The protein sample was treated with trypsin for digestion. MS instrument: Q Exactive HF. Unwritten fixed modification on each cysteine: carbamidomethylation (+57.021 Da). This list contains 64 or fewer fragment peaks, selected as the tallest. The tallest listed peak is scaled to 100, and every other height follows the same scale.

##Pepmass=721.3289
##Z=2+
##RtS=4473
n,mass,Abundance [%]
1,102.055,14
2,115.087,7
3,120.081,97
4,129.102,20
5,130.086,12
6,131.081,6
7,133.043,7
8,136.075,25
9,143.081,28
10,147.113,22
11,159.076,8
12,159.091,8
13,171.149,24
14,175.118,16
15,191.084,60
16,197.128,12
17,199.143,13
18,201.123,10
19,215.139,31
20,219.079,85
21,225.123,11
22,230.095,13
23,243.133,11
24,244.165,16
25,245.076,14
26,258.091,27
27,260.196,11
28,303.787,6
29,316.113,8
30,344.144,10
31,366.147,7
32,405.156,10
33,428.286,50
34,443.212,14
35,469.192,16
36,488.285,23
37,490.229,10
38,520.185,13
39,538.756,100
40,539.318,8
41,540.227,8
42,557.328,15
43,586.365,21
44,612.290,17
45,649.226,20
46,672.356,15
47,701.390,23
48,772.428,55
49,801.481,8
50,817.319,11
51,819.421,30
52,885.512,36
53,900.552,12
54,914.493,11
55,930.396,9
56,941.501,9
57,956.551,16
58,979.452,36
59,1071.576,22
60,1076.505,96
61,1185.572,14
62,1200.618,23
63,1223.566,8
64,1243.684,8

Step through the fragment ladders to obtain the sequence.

With a charge of 2+, the precursor at m/z 721.3289 amounts to 1440.643 Da as a neutral molecule.

The y series is read from the C-terminus and starts from water plus a proton (19.018):
y1 147.113: +128.095 = K
y2 260.196: +113.083 = L/I
y4 428.286: +168.090 = a gap that could be A + P
y5 557.328: +129.042 = E
y6 672.356: +115.028 = D
y7 819.421: +147.065 = F
y8 979.452: +160.031 = C(+57.02)
y9 1076.505: +97.053 = P
y10 1223.566: +147.061 = F
Remaining mass between the last y ion and MH+: 218.08 = a gap that could be A + M(+15.99), or M + S

b ladder, starting at 1.007 for a proton, read from the N-terminus:
b2 219.079: +218.072 = a gap that could be A + M(+15.99), or M + S
b3 366.147: +147.068 = F

These steps get as far as <gap 218.072>FPCFDE<gap 168.090>LK, leaving the gaps open. Leu and Ile weigh the same, so both are written L.

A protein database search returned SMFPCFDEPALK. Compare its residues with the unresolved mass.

218.072 = SM (calculated 218.073)
168.090 = PA (calculated 168.090)
Calculated mass 1440.642 Da; observed 1440.643 Da.

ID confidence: 0.99
Assignments: 102.055 is imm(E), 120.081 is imm(F), 129.102 is y1-H2O+, 130.086 is y1-NH3+, 133.043 is imm(C(cam)), 147.113 is y1+, 191.084 is a2+, 219.079 is b2+, 230.095 is int PC-CO, 245.076 is int DE, 258.091 is int PC, 260.196 is y2+, 366.147 is b3+, 405.156 is int FPC, 428.286 is y4+, 490.229 is y8++, 520.185 is int PCFD, 538.756 is y9++, 539.318 is y5-H2O+, 557.328 is y5+, 612.290 is y10++, 649.226 is int PCFDE, 672.356 is y6+, 819.421 is y7+, 979.452 is y8+, 1076.505 is y9+, 1223.566 is y10+
Probable co-eluting peptide: ELEDALADLNIAR/2 at m/z 721.88, with 175.118 is y1+, 243.133 is b2+, 586.365 is y5+, 701.390 is y6+, 772.428 is y7+, 885.512 is y8+, 956.551 is y9+, 1071.576 is y10+, 1200.618 is y11+